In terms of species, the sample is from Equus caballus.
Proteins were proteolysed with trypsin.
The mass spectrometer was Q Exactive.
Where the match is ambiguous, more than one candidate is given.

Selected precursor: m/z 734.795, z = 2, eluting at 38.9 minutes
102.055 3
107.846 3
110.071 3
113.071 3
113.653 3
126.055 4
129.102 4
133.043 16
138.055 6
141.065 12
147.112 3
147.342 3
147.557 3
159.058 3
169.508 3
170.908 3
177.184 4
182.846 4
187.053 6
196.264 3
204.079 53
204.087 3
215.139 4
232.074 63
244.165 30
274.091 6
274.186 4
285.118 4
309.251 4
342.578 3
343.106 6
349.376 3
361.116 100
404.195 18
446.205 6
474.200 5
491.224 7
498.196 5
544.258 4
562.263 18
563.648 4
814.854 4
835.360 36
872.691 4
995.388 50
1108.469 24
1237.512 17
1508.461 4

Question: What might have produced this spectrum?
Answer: C(cam)AELC(cam)TGDASC(cam)PK 99%

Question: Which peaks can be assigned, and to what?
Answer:
- immonium E, 102.055
- y(1)-H2O, 129.102
- a(1), 133.043
- y(1), 147.112
- a(2), 204.079
- b(2), 232.074
- y(2), 244.165
- b(3)-H2O, 343.106
- b(3), 361.116
- y(3), 404.195
- a(4), 446.205
- b(4), 474.200
- y(4), 491.224
- y(9)^2, 498.196
- y(5)-H2O, 544.258
- y(5), 562.263
- y(8), 835.360
- y(9), 995.388
- y(10), 1108.469
- y(11), 1237.512